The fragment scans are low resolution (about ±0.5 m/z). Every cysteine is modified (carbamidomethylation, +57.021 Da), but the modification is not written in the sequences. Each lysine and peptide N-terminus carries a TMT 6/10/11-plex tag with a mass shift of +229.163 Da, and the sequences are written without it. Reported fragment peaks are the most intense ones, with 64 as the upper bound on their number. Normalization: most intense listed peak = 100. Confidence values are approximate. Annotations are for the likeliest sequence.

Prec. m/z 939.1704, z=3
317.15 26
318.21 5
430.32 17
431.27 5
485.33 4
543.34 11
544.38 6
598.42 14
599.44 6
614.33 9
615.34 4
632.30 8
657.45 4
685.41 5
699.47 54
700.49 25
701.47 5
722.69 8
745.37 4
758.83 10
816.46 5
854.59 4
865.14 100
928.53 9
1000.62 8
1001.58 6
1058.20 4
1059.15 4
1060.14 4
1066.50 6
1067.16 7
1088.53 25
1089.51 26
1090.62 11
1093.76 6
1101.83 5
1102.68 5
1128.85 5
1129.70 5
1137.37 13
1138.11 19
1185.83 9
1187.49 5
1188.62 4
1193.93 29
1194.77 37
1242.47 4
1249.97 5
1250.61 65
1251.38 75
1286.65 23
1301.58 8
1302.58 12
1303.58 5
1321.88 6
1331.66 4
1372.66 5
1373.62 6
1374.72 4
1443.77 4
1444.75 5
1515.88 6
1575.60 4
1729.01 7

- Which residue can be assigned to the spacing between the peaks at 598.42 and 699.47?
  Here the gap is 101.05, a match for threonine (T) with its residue mass of 101.05.

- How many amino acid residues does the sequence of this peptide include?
  Its length is 26 residues.

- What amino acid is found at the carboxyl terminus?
  The residue is arginine (R).

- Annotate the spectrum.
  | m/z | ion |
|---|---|
| 317.15 | y(3) +AAR |
| 430.32 | y(4) +I |
| 543.34 | y(5) +L |
| 614.33 | y(6) +A |
| 685.41 | y(7) +A |
| 928.53 | y(9) +NE |
| 1088.53 | y(10) +C |
| 1187.49 | y(11) +V |
| 1301.58 | y(12) +N |
| 1372.66 | y(13) +A |
| 1729.01 | y(17) |
| 865.14 | y(17)^2 |
| 1059.15 | y(21)^2 |
| 485.33 | b(3) +LAA |
| 598.42 | b(4) +L |
| 699.47 | b(5) +T |
| 1000.62 | b(8) +PGF |
| 1443.77 | b(13) |
| 722.69 | b(13)^2 |
| 1137.37 | b(21)^2 |
| 1193.93 | b(22)^2 +L |
| 1250.61 | b(23)^2 +I |
| 431.27 | y(4) iso1 |
| 599.44 | b(4) iso1 |
| 615.34 | y(6) iso1 |
| 700.49 | b(5) iso1 |
| 1188.62 | y(11) iso1 |

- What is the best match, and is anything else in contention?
  LAALTPGFSGADIANVCNEAALIAAR - 99%

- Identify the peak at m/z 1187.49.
  m/z 1187.49 = y(11); the last 11 residues (VCNEAALIAAR), charge 1+.